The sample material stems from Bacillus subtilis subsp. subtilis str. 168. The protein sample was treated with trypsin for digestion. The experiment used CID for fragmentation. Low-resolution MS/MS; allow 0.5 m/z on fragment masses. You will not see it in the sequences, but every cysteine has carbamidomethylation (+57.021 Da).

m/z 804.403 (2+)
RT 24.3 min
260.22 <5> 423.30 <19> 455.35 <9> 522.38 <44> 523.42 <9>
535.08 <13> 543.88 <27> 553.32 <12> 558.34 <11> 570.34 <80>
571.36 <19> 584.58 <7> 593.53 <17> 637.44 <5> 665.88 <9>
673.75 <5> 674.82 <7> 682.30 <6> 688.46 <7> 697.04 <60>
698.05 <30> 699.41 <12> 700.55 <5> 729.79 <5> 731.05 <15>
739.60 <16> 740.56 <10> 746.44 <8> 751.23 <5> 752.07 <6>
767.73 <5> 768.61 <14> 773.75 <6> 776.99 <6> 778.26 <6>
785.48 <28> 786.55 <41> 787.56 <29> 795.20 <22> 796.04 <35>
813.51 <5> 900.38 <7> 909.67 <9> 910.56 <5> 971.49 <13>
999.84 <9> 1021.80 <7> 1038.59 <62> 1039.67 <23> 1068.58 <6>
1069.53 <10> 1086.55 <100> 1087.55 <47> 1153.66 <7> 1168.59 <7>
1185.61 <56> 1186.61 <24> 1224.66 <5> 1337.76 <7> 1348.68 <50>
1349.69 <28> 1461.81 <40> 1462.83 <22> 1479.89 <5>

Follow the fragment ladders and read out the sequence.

The precursor ion (m/z 804.403, charge 2+) has a neutral mass of 1606.791 Da.

Beginning at water plus a proton (19.018), read the y ions from the C-terminus:
y2 260.22: +241.20 = possibly K/Q + L/I
y3 423.30: +163.08 = Y
y4 522.38: +99.08 = V
y5 637.44: +115.06 = D
y ion 909.67: +272.23 = a gap (residues unknown)
y ion 1038.59: +128.92 = E
y ion 1153.66: +115.07 = D
y ion 1224.66: +71.00 = A
y ion 1337.76: +113.10 = L/I
Remaining mass between the last y ion and MH+: 270.04 = possibly N + R

b series (read from the N-terminus; start 1.007, a proton):
b ion 455.35: +454.34 = a gap (residues unknown)
b ion 570.34: +114.99 = D
b ion 699.41: +129.07 = E
b ion 813.51: +114.10 = N
b ion 900.38: +86.87 = S
b ion 971.49: +71.11 = A
b ion 1086.55: +115.06 = D
b ion 1185.61: +99.06 = V
b ion 1348.68: +163.07 = Y
b ion 1461.81: +113.13 = L/I
From the end of the b ladder to the whole peptide (MH+, less water): 127.98 = K/Q

Together the steps give [270.04]LADENSADVYL(K/Q), with each open stretch written as its mass. L is written for L/I.

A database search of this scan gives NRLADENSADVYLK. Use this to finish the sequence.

The gap of 270.04 is NR, calculated 270.144.
Whole peptide: calculated 1606.795 Da, measured 1606.791.

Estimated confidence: almost certain, 99%
What each peak is:
260.22 → y2+
423.30 → y3+
522.38 → y4+
637.44 → y5+
909.67 → y8+
1038.59 → y9+
1153.66 → y10+
1224.66 → y11+
1337.76 → y12+
455.35 → b4+
570.34 → b5+
699.41 → b6+
813.51 → b7+
900.38 → b8+
971.49 → b9+
1086.55 → b10+
543.88 → b10++
1185.61 → b11+
593.53 → b11++
1348.68 → b12+
674.82 → b12++
1461.81 → b13+
553.32 → b5-NH3+
682.30 → b6-NH3+
1068.58 → b10-H2O+
1069.53 → b10-NH3+
1168.59 → b11-NH3+
785.48 → a7+
523.42 → y4+ isotope
571.36 → b5+ isotope
700.55 → b6+ isotope
910.56 → y8+ isotope
1039.67 → y9+ isotope
1087.55 → b10+ isotope
1186.61 → b11+ isotope
1349.69 → b12+ isotope
1462.83 → b13+ isotope